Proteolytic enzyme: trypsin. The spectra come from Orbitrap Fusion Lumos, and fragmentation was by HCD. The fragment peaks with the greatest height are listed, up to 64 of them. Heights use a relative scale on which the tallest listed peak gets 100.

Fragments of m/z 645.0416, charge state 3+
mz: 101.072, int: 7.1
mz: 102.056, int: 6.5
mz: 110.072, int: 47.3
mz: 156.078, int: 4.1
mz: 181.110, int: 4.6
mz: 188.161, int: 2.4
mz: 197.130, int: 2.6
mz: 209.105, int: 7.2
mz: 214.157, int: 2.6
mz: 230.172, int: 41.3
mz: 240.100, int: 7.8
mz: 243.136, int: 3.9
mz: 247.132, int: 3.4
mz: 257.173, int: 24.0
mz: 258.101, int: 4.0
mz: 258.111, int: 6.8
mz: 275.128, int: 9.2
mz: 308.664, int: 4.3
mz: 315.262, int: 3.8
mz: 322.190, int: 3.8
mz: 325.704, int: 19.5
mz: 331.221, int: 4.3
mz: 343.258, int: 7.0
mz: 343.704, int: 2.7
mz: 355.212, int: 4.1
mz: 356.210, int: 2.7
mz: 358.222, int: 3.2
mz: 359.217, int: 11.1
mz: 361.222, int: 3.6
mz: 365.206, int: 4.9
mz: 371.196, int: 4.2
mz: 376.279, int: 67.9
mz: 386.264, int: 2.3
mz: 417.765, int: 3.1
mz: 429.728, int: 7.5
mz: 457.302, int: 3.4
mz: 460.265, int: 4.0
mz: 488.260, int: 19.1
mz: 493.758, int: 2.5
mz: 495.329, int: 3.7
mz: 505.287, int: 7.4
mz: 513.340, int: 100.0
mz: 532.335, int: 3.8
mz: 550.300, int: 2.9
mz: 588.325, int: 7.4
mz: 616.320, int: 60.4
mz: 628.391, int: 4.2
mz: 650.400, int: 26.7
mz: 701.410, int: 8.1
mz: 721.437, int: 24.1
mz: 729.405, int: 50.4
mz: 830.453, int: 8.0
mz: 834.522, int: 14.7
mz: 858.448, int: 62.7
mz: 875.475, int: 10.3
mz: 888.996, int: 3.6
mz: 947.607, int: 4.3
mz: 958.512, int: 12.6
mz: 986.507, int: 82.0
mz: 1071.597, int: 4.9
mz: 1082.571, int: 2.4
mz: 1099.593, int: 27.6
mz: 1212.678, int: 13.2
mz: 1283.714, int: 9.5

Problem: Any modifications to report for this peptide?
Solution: Yes. Present: a TMT 6/10/11-plex tag on the N-terminus and a TMT 6/10/11-plex tag on K12.

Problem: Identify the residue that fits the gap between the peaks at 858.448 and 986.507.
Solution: Gap: 128.059 | Match: glutamine (Q) | Residue mass: 128.059

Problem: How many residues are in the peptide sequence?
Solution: Its length is 12 residues.

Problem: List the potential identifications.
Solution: [+229.1629]-EEQLEQILAHHK[+229.1629] (very strong, 99%)

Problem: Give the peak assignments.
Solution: {"y(1) +K[+229.1629]": 376.279, "y(2) +H": 513.340, "y(2)(2+)": 257.173, "y(3) +H": 650.400, "y(3)(2+)": 325.704, "y(4) +A": 721.437, "y(4)(2+)": 361.222, "y(5) +L": 834.522, "y(5)(2+)": 417.765, "y(6) +I": 947.607, "b(1) +[+229.1629]-E": 359.217, "b(2) +E": 488.260, "b(3) +Q": 616.320, "b(4) +L": 729.405, "b(5) +E": 858.448, "b(6) +Q": 986.507, "b(7) +I": 1099.593, "b(8) +L": 1212.678, "b(9) +A": 1283.714, "y(2)-H2O": 495.329, "b(7)-NH3": 1082.571, "a(1)": 331.221, "a(2)": 460.265, "a(3)": 588.325, "a(4)": 701.410, "a(5)": 830.453, "a(6)": 958.512, "a(7)": 1071.597, "AH-CO internal": 181.110, "AH internal": 209.105, "EQ-H2O internal": 240.100, "LE internal": 243.136, "HH-CO internal": 247.132, "EQ internal": 258.111, "HH internal": 275.128, "LAH internal": 322.190, "EQL internal": 371.196, "Imm-Q": 101.072, "Imm-E": 102.056, "Imm-H": 110.072, "tag ion": 230.172}

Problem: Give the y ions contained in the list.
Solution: y1, y2, y3, y4, y5 and y6.

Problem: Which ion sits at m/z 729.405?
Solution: That's b(4) at m/z 729.405, in other words the first 4 residues (EEQL), charge 1+.

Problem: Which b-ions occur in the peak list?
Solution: b1, b2, b3, b4, b5, b6, b7, b8 and b9.

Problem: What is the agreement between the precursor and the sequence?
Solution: Calculated m/z: 645.0351; error: +10.1 ppm.